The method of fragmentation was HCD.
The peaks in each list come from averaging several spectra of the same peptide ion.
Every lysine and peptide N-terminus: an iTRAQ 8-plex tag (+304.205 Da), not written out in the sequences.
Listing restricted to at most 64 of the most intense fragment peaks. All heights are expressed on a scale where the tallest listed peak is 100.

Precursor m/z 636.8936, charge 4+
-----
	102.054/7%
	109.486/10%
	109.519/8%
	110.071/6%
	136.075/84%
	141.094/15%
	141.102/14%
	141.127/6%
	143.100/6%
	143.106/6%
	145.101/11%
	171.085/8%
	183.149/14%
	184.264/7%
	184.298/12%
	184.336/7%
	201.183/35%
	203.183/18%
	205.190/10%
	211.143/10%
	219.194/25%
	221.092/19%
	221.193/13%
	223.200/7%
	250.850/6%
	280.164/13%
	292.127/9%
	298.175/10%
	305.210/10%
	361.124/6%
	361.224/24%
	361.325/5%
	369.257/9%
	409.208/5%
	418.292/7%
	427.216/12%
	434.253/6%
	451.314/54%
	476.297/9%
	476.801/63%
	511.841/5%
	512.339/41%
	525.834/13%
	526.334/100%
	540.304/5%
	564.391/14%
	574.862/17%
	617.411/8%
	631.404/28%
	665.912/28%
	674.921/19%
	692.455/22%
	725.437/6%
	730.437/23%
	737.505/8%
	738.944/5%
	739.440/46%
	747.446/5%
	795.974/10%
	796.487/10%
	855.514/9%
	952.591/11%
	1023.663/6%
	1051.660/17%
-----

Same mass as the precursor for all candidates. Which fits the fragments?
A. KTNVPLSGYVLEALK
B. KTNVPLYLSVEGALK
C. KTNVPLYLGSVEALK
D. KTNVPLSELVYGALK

D: KTNVPLSELVYGALK.

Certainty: confident
Labelled peaks:
mz,ion
526.33,b4^2+
136.08,Y immonium
476.80,b3^2+
451.31,y1
739.44,b8^2+
631.40,b6^2+
665.91,b7-H2O^2+
730.44,b8-H2O^2+
692.46,y4
674.92,b7^2+
221.09,int(YG)
1051.66,b4
574.86,b5^2+
564.39,y2
183.15,int(PL-CO)
280.16,int(PLS-H2O)
427.22,int(PLSE)
952.59,b3
795.97,b9^2+
211.14,int(PL)
305.21,whole tag
298.18,int(PLS)
796.49,b9^2+ M+1
292.13,int(YGA)
369.26,b1^2+
855.51,y5
737.51,b1
102.05,E immonium
1023.66,a4
540.30,int(PLSEL)
747.45,y11^2+